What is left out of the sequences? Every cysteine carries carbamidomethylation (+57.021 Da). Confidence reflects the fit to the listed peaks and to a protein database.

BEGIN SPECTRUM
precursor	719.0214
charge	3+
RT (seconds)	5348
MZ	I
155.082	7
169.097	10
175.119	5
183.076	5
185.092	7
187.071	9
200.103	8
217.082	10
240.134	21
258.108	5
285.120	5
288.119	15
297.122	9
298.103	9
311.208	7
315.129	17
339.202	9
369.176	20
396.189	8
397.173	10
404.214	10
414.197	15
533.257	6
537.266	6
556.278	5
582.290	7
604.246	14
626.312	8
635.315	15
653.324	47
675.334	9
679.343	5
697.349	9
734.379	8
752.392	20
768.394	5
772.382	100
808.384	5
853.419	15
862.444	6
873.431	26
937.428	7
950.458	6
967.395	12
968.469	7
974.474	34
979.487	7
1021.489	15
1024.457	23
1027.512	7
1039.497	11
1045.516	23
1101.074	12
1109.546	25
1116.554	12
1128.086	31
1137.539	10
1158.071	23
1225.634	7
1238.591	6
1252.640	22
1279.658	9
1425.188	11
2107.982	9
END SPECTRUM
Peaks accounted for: PA internal 169.097, b2-NH3 183.076, AD internal 187.071, b2 200.103, TD internal 217.082, PAA internal 240.134, DAA internal 258.108, TDA internal 288.119, b3-H2O 297.122, b3-NH3 298.103, b3 315.129, VPAA internal 339.202, PAAE internal 369.176, b4-H2O 396.189, b4-NH3 397.173, y4 404.214, b4 414.197, y5 533.257, b6 582.290, b7-H2O 635.315, b7 653.324, y7 675.334, b8-H2O 734.379, b8 752.392, y8 772.382, y9 873.431, b10-H2O 950.458, b10 968.469, y10 974.474, b11-H2O 1021.489, y11-H2O 1027.512, b11 1039.497, y11 1045.516, y12 1116.554
Likeliest peptide: QADVPAAVTDAAATTPAAEDAAK [99%]
Modified residues: none
Theoretical neutral mass: 2154.0441 Da
Intensity explained: 63%
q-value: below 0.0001
Protein's organism: Rattus norvegicus
Precursor neutral mass: 2154.042 Da
Residues the ladder does not order: Q1-A2, P5-A6, T9-D10, D20-K23

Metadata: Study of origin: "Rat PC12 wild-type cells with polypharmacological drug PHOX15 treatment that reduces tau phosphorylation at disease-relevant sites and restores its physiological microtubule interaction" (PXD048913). The sample was taken from Rattus norvegicus. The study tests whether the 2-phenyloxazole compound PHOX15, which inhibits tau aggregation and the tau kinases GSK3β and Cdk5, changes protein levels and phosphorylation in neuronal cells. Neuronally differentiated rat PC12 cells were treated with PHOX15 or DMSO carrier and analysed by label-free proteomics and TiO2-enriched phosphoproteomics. Peptides were generated by digestion with trypsin. Data were collected on Q Exactive.